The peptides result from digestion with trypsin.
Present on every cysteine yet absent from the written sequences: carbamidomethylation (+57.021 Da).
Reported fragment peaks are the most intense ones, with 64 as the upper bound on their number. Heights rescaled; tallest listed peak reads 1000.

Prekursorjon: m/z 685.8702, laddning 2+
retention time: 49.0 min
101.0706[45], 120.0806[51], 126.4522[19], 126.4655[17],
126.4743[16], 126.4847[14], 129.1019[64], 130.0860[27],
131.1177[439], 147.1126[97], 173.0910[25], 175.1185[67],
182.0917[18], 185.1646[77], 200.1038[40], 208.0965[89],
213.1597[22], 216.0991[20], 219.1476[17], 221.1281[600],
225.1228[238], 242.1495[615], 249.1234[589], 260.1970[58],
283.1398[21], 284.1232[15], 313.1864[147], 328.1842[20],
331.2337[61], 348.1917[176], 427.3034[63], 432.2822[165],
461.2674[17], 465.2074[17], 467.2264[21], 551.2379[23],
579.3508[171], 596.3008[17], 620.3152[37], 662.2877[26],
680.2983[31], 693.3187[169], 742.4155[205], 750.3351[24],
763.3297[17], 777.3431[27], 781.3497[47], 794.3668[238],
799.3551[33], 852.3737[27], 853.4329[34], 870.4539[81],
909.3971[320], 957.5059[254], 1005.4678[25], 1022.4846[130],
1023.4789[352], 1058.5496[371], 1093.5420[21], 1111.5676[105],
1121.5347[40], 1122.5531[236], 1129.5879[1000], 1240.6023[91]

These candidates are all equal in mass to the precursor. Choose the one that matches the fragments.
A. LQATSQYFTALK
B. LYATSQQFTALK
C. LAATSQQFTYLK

Best fit: A
Matched fragment ions of the b and y series: 11 for A, 6 for B and 2 for C.

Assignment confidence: 99%
Fragment assignments: 147.11 y1; 260.20 y2; 331.23 y3; 432.28 y4; 579.35 y5; 742.42 y6; 957.51 y8; 1058.55 y9; 1129.59 y10; 242.15 b2; 313.19 b3; 129.10 y1-H2O; 130.09 y1-NH3; 1111.57 y10-H2O; 620.32 y11-H2O++; 225.12 b2-NH3; 1022.48 b9-H2O; 1023.48 b9-NH3; 173.09 int(AT); 200.10 int(QA); 216.10 int(SQ); 101.07 immonium Q; 120.08 immonium F
Further peaks fit a co-eluting peptide: TFVIDTPEYER/2 at m/z 685.33, with 175.12 y1; 249.12 b2; 348.19 b3; 467.23 y3; 693.32 y5; 794.37 y6; 909.40 y7